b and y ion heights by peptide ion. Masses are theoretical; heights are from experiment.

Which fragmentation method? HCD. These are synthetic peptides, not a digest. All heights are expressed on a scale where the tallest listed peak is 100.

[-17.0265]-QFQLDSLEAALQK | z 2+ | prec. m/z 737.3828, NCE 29
147.113 6 y_1
259.108 11 b_2
275.171 8 y_2
387.166 100 b_3
388.255 13 y_3
459.293 12 y_4
500.250 13 b_4
530.330 15 y_5
615.277 8 b_5
659.372 20 y_6
702.309 8 b_6
772.456 11 y_7
815.393 1 b_7
859.488 24 y_8
944.436 2 b_8
974.515 36 y_9
1015.473 2 b_9
1087.599 13 y_10

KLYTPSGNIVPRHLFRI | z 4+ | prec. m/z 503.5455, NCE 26
132.102 70 y_1
242.186 3 b_2
345.695 3 b_6²⁺
346.550 4 y_8³⁺
384.245 3 y_9³⁺
405.250 8 b_3
441.267 8 y_11³⁺
469.788 100 y_7²⁺
487.769 4 b_9²⁺
502.628 30 y_13³⁺
506.297 32 b_4
519.322 71 y_8²⁺
536.311 4 y_14³⁺
575.326 4 b_15³⁺
575.864 39 y_9²⁺
632.885 25 y_10²⁺
661.396 42 y_11²⁺
690.382 9 b_6
704.912 25 y_12²⁺
732.410 3 b_13²⁺
747.404 10 b_7
753.439 14 y_13²⁺
861.446 29 b_8
974.531 5 b_9

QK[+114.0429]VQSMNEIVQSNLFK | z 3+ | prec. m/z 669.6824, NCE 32
147.113 28 y_1
261.158 7 y_4²⁺
294.181 20 y_2
371.204 11 b_2
407.265 6 y_3
465.727 8 b_7²⁺
470.272 8 b_3
521.308 9 y_4
530.248 15 b_8²⁺
608.340 33 y_5
636.324 9 b_10²⁺
685.363 8 b_5
736.399 54 y_6
816.403 14 b_6
835.467 100 y_7
930.446 8 b_7
948.551 15 y_8
1059.489 15 b_8
1077.594 11 y_9
1172.573 4 b_9
1191.637 9 y_10

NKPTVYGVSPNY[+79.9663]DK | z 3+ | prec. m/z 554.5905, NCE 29
147.113 5 y_1
243.145 6 b_2
262.140 3 y_2
358.636 64 y_5²⁺
380.703 8 b_7²⁺
402.152 27 y_6²⁺
441.246 3 b_4
505.169 15 y_3
540.314 24 b_5
619.212 28 y_4
703.377 7 b_6
716.265 100 y_5
760.399 52 b_7
803.297 68 y_6
859.467 14 b_8
902.366 4 y_7
946.499 5 b_9
959.387 14 y_8

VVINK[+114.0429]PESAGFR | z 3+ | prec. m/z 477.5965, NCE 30
175.119 4 y_1
199.144 22 b_2
312.228 2 b_3
322.187 1 y_2
379.209 9 y_3
382.190 6 y_7²⁺
450.246 8 y_4
503.259 22 y_8²⁺
537.278 22 y_5
560.281 13 y_9²⁺
616.823 14 y_10²⁺
666.321 9 y_6
668.409 2 b_5
763.373 100 y_7
1005.511 8 y_8
1119.554 4 y_9

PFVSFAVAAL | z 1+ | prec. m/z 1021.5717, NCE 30
132.102 1 y_1
203.139 3 y_2
245.128 100 b_2
344.197 91 b_3
431.229 48 b_4
578.297 26 b_5
649.334 88 b_6
748.403 25 b_7
819.440 17 b_8
890.477 6 b_9

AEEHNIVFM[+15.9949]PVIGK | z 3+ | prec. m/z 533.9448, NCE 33
147.113 7 y_1
201.087 8 b_2
204.134 19 y_2
257.173 10 y_5²⁺
291.119 3 b_5²⁺
317.218 40 y_3
330.691 3 y_6²⁺
347.661 6 b_6²⁺
397.196 4 b_7²⁺
404.225 7 y_7²⁺
416.287 7 y_4
467.188 6 b_4
470.730 3 b_8²⁺
513.340 100 y_5
544.247 1 b_9²⁺
581.231 34 b_5
660.375 14 y_6
694.315 57 b_6
793.384 28 b_7
807.443 23 y_7
906.512 3 y_8
940.452 13 b_8
1087.488 2 b_9

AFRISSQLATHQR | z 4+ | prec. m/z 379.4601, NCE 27
175.119 30 y_1
188.111 9 b_3²⁺
219.113 9 b_2
220.622 37 y_3²⁺
244.653 3 b_4²⁺
271.146 37 y_4²⁺
288.169 6 b_5²⁺
303.178 38 y_2
306.664 46 y_5²⁺
363.206 51 y_6²⁺
375.214 35 b_3
427.236 23 y_7²⁺
432.909 14 y_11³⁺
440.236 64 y_3
470.752 17 y_8²⁺
481.932 51 y_12³⁺
488.298 13 b_4
514.268 5 y_9²⁺
541.284 100 y_4
575.330 17 b_5
612.321 98 y_5
662.362 15 b_6
725.405 29 y_6
790.421 12 b_7

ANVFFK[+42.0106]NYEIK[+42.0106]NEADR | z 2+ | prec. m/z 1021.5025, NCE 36
175.119 44 y_1
186.087 100 b_2
285.156 66 b_3
290.146 6 y_2
361.183 23 y_3
432.224 12 b_4
490.226 9 y_4
579.293 4 b_5
604.269 21 y_5
732.360 2 y_11²⁺
749.398 1 b_6
774.374 33 y_6
887.458 30 y_7
1016.501 29 y_8
1179.564 26 y_9
1293.607 38 y_10
1463.713 24 y_11
1610.781 16 y_12

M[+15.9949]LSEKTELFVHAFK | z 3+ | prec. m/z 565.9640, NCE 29
147.113 44 y_1
251.642 5 y_4²⁺
261.127 18 b_2
294.181 21 y_2
365.218 19 y_3
374.711 8 y_6²⁺
502.277 39 y_4
546.298 6 y_9²⁺
548.273 11 b_9²⁺
601.346 37 y_5
610.345 21 y_10²⁺
666.337 10 b_11²⁺
674.867 8 y_11²⁺
701.855 18 b_12²⁺
718.383 100 y_12²⁺
748.414 46 y_6
774.925 25 y_13²⁺
835.387 17 b_7
861.498 21 y_7
948.471 7 b_8
1091.588 8 y_9

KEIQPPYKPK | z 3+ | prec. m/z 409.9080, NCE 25
147.113 7 y_1
244.166 27 y_2
250.147 12 b_4²⁺
258.145 7 b_2
298.674 3 b_5²⁺
316.692 8 y_5²⁺
365.218 92 y_6²⁺
371.229 29 b_3
372.261 12 y_3
485.790 4 y_8²⁺
499.287 48 b_4
535.324 32 y_4
541.306 15 b_9²⁺
550.311 32 y_9²⁺
596.340 8 b_5
632.377 100 y_5
729.429 75 y_6
856.456 4 b_7
857.488 3 y_7
984.551 1 b_8

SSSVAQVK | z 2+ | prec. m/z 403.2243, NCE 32
147.113 36 y_1
175.071 36 b_2
246.181 36 y_2
374.240 14 y_3
432.209 1 b_5
445.277 100 y_4
544.345 35 y_5
631.377 60 y_6
718.409 8 y_7

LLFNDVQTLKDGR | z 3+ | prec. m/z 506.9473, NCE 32
175.119 25 y_1
227.175 71 b_2
232.140 56 y_2
347.167 47 y_3
475.262 7 y_4
516.278 11 y_9²⁺
573.299 9 y_10²⁺
603.314 6 b_5
646.833 24 y_11²⁺
702.382 83 b_6
817.453 9 y_7
931.488 100 b_8
1031.548 22 y_9
1145.591 22 y_10